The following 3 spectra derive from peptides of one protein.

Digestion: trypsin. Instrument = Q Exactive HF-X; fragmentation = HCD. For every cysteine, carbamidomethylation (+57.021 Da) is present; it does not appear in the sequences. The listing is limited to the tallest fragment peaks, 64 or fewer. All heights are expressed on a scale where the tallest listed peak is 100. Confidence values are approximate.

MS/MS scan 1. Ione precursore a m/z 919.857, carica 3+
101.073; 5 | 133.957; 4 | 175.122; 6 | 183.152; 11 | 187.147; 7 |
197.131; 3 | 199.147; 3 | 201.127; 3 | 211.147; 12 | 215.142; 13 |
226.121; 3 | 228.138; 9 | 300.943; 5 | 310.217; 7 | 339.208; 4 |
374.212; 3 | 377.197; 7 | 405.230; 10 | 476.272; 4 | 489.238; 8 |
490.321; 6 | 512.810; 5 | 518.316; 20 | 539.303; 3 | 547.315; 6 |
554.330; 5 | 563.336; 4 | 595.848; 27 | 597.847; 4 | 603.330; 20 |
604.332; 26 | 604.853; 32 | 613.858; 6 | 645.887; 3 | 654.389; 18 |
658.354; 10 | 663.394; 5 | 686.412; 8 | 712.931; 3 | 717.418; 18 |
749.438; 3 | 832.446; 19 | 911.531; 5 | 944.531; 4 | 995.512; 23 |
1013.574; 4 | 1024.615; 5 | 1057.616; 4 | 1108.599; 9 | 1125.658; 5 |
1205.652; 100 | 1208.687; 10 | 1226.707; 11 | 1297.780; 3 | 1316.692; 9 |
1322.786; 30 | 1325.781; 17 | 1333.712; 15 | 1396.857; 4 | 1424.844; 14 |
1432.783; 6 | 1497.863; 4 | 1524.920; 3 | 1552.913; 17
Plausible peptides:
1. ITLMARPQLTTVVQPLYDIGAVAMR, high
Explained peaks: 101.073 -> imm(Q); 175.122 -> y1; 183.152 -> internal-PL-CO; 187.147 -> a2; 197.131 -> b2-H2O; 199.147 -> internal-VV; 201.127 -> internal-TV; 211.147 -> internal-PL; 215.142 -> b2; 226.121 -> internal-PQ; 228.138 -> internal-VQ; 310.217 -> b3-H2O; 339.208 -> internal-PQL; 374.212 -> internal-PLY; 476.272 -> y4; 489.238 -> internal-PLYD; 512.810 -> b9^2+; 547.315 -> y5; 554.330 -> b10-H2O^2+; 563.336 -> b10^2+; 603.330 -> y11^2+; 604.332 -> y6; 604.853 -> b11-H2O^2+; 613.858 -> b11^2+; 654.389 -> b12-H2O^2+; 658.354 -> y12-H2O^2+; 663.394 -> b12^2+; 686.412 -> b6; 712.931 -> b13^2+; 717.418 -> y7; 832.446 -> y8; 911.531 -> b8; 995.512 -> y9; 1024.615 -> b9; 1108.599 -> y10; 1125.658 -> b10; 1205.652 -> y11; 1226.707 -> b11; 1297.780 -> a12; 1316.692 -> y12-NH3; 1325.781 -> b12; 1333.712 -> y12; 1396.857 -> a13; 1424.844 -> b13; 1432.783 -> y13; 1524.920 -> a14; 1552.913 -> b14

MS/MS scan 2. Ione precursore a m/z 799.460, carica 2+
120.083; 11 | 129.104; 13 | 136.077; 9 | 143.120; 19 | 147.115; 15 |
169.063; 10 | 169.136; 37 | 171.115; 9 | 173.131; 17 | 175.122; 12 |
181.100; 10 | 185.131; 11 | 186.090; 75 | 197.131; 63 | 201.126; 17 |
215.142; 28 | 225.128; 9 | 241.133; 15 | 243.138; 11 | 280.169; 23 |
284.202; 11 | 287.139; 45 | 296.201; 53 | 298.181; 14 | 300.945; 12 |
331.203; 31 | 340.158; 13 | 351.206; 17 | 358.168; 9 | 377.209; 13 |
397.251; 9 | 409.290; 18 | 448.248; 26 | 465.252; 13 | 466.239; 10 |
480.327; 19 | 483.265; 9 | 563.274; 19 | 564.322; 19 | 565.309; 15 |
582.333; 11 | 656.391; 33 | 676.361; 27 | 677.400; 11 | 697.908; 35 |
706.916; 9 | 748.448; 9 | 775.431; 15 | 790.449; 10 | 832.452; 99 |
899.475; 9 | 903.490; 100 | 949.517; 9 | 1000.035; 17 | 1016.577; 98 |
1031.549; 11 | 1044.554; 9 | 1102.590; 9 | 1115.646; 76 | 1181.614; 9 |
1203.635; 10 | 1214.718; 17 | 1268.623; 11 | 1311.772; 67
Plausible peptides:
1. ANTPVVLAGVLDATEK, fairly high
Explained peaks: 129.104 -> y1-H2O; 147.115 -> y1; 169.063 -> b2-NH3; 169.136 -> internal-PV-CO; 185.131 -> internal-LA; 186.090 -> b2; 197.131 -> internal-PV; 280.169 -> internal-TPV-H2O; 284.202 -> internal-VLA; 287.139 -> b3; 296.201 -> internal-PVV; 298.181 -> internal-TPV; 377.209 -> y3; 397.251 -> internal-TPVV; 409.290 -> internal-PVVL; 448.248 -> y4; 465.252 -> b5-H2O; 466.239 -> b5-NH3; 480.327 -> internal-PVVLA; 483.265 -> b5; 563.274 -> y5; 564.322 -> b6-H2O; 565.309 -> b6-NH3; 582.333 -> b6; 656.391 -> y13^2+; 676.361 -> y6; 697.908 -> y14-H2O^2+; 706.916 -> y14^2+; 748.448 -> b8-H2O; 775.431 -> y7; 790.449 -> parent-H2O^2+; 832.452 -> y8; 903.490 -> y9; 1016.577 -> y10; 1115.646 -> y11; 1214.718 -> y12; 1311.772 -> y13

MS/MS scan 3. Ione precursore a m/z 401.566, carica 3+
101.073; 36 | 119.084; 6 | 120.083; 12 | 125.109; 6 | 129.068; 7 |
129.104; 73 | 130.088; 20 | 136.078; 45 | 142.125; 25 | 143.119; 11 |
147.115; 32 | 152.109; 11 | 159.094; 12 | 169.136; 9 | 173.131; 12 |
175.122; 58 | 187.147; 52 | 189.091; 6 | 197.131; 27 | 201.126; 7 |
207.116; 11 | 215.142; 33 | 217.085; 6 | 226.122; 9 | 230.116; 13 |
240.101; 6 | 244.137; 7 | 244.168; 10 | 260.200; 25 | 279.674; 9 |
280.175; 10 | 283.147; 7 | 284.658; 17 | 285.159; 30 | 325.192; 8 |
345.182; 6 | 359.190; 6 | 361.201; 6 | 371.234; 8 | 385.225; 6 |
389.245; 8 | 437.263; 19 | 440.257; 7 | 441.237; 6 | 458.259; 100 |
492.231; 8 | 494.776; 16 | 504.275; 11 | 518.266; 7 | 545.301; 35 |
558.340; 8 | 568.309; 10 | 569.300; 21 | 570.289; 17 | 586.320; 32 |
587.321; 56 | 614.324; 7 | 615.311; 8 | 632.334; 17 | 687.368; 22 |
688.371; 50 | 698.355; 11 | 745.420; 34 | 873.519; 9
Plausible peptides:
1. ITDKLQDELK, high
Explained peaks: 101.073 -> imm(Q); 129.104 -> y1-H2O; 130.088 -> y1-NH3; 147.115 -> y1; 187.147 -> a2; 197.131 -> b2-H2O; 215.142 -> b2; 260.200 -> y2; 345.182 -> internal-TDK; 371.234 -> y3-H2O; 389.245 -> y3; 437.263 -> y7^2+; 440.257 -> b4-H2O; 441.237 -> b4-NH3; 494.776 -> y8^2+; 504.275 -> y4; 545.301 -> y9^2+; 614.324 -> y5-H2O; 615.311 -> y5-NH3; 632.334 -> y5; 745.420 -> y6; 873.519 -> y7

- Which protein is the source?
  Catabolite control protein A (ccpA, A0A1D2KYW2, Brochothrix thermosphacta).

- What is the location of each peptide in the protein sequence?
  ITDKLQDELK (127-136), ANTPVVLAGVLDATEK (138-153), ITLMARPQLTTVVQPLYDIGAVAMR (279-303).

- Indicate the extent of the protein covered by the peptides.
  51 of 332 residues (15%).